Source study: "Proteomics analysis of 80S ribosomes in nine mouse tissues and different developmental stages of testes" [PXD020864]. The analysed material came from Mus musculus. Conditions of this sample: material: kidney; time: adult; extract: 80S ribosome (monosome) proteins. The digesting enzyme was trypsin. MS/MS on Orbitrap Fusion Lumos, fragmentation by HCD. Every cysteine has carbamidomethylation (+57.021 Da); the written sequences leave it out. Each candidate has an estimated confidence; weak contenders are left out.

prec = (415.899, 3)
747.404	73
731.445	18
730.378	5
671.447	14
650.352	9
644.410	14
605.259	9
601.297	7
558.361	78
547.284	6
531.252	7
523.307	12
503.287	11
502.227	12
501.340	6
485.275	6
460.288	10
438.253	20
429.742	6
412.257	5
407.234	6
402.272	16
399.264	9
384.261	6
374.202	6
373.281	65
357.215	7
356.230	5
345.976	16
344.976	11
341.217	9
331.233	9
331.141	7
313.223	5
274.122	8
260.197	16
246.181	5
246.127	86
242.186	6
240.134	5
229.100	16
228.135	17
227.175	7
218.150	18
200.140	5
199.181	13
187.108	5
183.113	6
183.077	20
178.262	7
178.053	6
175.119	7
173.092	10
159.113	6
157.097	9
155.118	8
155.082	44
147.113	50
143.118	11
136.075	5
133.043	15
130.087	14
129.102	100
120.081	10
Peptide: EAGLKPFEQVK (confidence 99%)
Modifications: none
Molecular formula: C57H92N14O17
Monoisotopic mass: 1244.6765 Da
Bond coverage: 7 of 10
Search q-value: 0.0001
What each peak is: [(147.11, "y1"), (246.18, "y2"), (503.29, "y4"), (650.35, "y5"), (747.40, "y6"), (374.20, "y6²⁺"), (438.25, "y7²⁺"), (523.31, "y9²⁺"), (129.10, "y1-H2O"), (130.09, "y1-NH3"), (356.23, "y3-H2O"), (357.22, "y3-NH3"), (485.28, "y4-H2O"), (730.38, "y6-NH3"), (429.74, "y7-NH3²⁺"), (183.08, "b2-H2O"), (173.09, "a2"), (502.23, "int. PFEQ"), (601.30, "int. PFEQV"), (120.08, "Imm-F")]
Probably mixed in: CLGVALAK, charge 2, m/z 416.24; its peaks: y2 218.15, b2 274.12, b3 331.14, y3 331.23, y4 402.27, y5 501.34, y6 558.36, y7 671.45